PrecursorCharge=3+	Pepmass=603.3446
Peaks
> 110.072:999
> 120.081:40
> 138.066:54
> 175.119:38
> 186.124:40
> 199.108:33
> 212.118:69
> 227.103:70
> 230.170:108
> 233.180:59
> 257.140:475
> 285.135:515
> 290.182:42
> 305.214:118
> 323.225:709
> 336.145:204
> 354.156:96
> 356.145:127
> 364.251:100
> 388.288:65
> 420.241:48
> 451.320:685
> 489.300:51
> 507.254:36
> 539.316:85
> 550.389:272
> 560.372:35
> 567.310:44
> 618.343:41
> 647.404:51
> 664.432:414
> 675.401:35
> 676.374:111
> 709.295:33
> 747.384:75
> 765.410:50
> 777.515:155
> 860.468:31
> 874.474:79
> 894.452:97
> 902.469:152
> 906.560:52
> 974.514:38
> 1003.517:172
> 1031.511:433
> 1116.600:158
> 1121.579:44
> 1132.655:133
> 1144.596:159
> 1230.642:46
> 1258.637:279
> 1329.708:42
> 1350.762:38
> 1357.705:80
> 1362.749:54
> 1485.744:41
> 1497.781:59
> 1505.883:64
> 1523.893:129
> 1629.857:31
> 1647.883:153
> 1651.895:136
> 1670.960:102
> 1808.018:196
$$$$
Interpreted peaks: immonium H 110.072, immonium F 120.081, PE-CO internal 199.108, PE internal 227.103, whole tag 305.214, PEE internal 356.145, y1 451.320, b6-H2O++ 507.254, y2 550.389, y3-NH3 647.404, y3 664.432, b3 676.374, y4 777.515, a5 874.474, b5 902.469, y5 906.560, a6 1003.517, b6 1031.511, a7 1116.600, y7 1132.655, b7 1144.596, a8 1230.642, b8 1258.637, a9 1329.708, b9 1357.705, parent 1808.018
Match: [TMTpro]-HFSPEEINVK[TMTpro]
Posterior probability: 0.99
Modified residues: a TMTpro tag on the N-terminus and a TMTpro tag on K10
Molecular formula: C70[13C]14H132N16[15N]4O23
Monoisotopic mass: 1807.0125 Da
Cleavages seen: 6 of 9
From protein: Heat shock protein beta-6 (HSPB6, A0A9F2QYC3)
Position in protein: 81-90
Measured neutral mass: 1807.012 Da
Order not shown by the fragments: H1-S3, P4-E5

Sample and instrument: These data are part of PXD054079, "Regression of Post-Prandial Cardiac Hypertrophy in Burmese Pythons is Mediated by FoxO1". Taxonomy: Python bivittatus. The study asks how post-prandial cardiac hypertrophy in Burmese pythons regresses during fasting after a meal. Python ventricular tissue from several feeding timepoints (2 pythons per timepoint, 2 preparations per ventricle) was profiled by TMT-based proteomics alongside transcriptomics, and FoxO1 function was tested in cultured cardiomyocytes treated with post-fed python plasma. Conditions of this sample: material: heart ventricle tissue; mixed: pooled feeding timepoints (TMT multiplex). The protease used was trypsin. Acquired on Q Exactive HF-X. Fragments with a clear isotope pattern were recalculated as singly charged ions.